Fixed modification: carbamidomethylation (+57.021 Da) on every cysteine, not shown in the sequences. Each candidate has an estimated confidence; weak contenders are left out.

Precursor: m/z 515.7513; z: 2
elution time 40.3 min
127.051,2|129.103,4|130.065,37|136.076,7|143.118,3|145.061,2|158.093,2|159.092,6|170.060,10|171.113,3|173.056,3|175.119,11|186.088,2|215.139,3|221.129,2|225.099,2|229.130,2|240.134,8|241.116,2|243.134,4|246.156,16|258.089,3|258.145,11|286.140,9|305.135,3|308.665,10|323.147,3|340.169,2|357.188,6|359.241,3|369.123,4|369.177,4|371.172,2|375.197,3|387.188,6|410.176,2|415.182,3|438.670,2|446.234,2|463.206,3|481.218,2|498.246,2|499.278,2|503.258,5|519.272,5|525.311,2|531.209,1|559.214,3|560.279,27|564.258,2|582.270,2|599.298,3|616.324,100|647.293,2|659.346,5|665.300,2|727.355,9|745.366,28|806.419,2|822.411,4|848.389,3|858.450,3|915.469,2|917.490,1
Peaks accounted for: 143.118: GI-CO internal, 145.061: a2, 158.093: y1-NH3, 171.113: GI internal, 173.056: b2, 175.119: y1, 215.139: IE-CO internal, 229.130: y2-NH3, 243.134: IE internal, 246.156: y2, 258.089: PC internal, 258.145: a3, 286.140: b3, 308.665: y5^2+, 359.241: y3, 371.172: PCI internal, 387.188: a4, 415.182: b4, 519.272: y4, 599.298: y5-NH3, 616.324: y5, 727.355: y6-H2O, 745.366: y6, 858.450: y7, 915.469: y8
Interpretation: N(deam)GIEPCIAR
Match probability: 99%
Runners-up: none close
Modifications: deamidation on N1
Formula: C42H71N13O15S
Measured neutral mass: 1029.488 Da
Order not fixed by the main ion series: none

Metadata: Digestion of the proteins employed trypsin. Note that the data were acquired on Q Exactive with HCD fragmentation.